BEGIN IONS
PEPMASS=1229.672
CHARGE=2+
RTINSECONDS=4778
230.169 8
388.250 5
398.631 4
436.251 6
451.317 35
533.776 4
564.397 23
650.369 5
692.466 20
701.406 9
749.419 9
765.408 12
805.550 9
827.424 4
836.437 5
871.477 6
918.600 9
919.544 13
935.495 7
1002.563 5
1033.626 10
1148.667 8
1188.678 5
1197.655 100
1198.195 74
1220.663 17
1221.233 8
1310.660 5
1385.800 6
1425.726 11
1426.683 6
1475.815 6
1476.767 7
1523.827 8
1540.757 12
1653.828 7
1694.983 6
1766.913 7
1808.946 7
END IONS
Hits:
1) (+304.21)-M(+15.99)VVDAVMMLDDLLQLK(+304.21) (prob. 0.90)
2) (+304.21)-MVVDAVM(+15.99)MLDDLLQLK(+304.21) (prob. 0.05)
Theoretical neutral mass: 2457.3542 Da
Neutral mass: 2457.329 Da
Fragment assignments (top candidate):
451.317 → y1
564.397 → y2
650.369 → b3
692.466 → y3
701.406 → b4-CH4SO
765.408 → b4
805.550 → y4
836.437 → b5
935.495 → b6
1148.667 → y7
1220.663 → precursor-H2O 2+
1310.660 → b9
1425.726 → b10
1523.827 → y10
1540.757 → b11
1653.828 → b12
1766.913 → b13
1808.946 → y13

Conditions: The study covers Homo sapiens and Bos taurus. Recorded for this sample: strain: Expi293; material: cell line tryptic peptides; treatment: Tris quench. Proteolytic enzyme: trypsin. The fragmentation method was HCD, and the measurements were made on Orbitrap Ascend.